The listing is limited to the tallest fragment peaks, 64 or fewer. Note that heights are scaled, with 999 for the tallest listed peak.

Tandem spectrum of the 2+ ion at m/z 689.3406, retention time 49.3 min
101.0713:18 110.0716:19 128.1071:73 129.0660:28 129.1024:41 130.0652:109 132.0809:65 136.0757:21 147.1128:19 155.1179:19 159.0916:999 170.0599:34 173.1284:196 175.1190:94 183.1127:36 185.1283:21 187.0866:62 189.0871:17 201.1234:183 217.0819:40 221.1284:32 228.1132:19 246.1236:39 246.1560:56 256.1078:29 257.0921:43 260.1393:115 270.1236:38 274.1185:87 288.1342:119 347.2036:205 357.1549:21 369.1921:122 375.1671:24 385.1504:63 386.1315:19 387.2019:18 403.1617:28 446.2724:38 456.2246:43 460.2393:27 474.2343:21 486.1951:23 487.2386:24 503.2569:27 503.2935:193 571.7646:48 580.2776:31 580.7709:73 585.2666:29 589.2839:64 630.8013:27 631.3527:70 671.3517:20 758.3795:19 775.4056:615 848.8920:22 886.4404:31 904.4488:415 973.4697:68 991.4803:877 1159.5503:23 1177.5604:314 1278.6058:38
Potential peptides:
#1 VTWSESGQGVTAR (very high, 99%)
Mods: none | Molecular formula: C58H92N18O21 | Explained intensity: 88% | Backbone bonds with an ion: 11 of 12 | Organism: Homo sapiens
Peak annotations: imm. Q 101.0713 | imm. W 159.0916 | a2 173.1284 | y1 175.1190 | b2-H2O 183.1127 | int SE-CO 189.0871 | b2 201.1234 | int SE 217.0819 | int WS-CO 246.1236 | y2 246.1560 | int WS-H2O 256.1078 | int TW-CO 260.1393 | int TW-H2O 270.1236 | int WS 274.1185 | int TW 288.1342 | y3 347.2036 | int TWS-H2O 357.1549 | b3-H2O 369.1921 | int TWS 375.1671 | int WSE-H2O 385.1504 | b3 387.2019 | int WSE 403.1617 | y4 446.2724 | b4-H2O 456.2246 | b4 474.2343 | y10-H2O++ 487.2386 | y5 503.2935 | y11-H2O++ 580.2776 | y11-NH3++ 580.7709 | b5-H2O 585.2666 | y11++ 589.2839 | y12-H2O++ 630.8013 | y6 631.3527 | y7-NH3 671.3517 | y8-NH3 758.3795 | y8 775.4056 | y9-H2O 886.4404 | y9 904.4488 | y10-H2O 973.4697 | y10 991.4803 | y11-H2O 1159.5503 | y11 1177.5604 | y12 1278.6058

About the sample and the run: Species sampled: Homo sapiens. Sample conditions: material: saliva; clinical group: healthy; fraction: 7. Precursor fragmentation: HCD.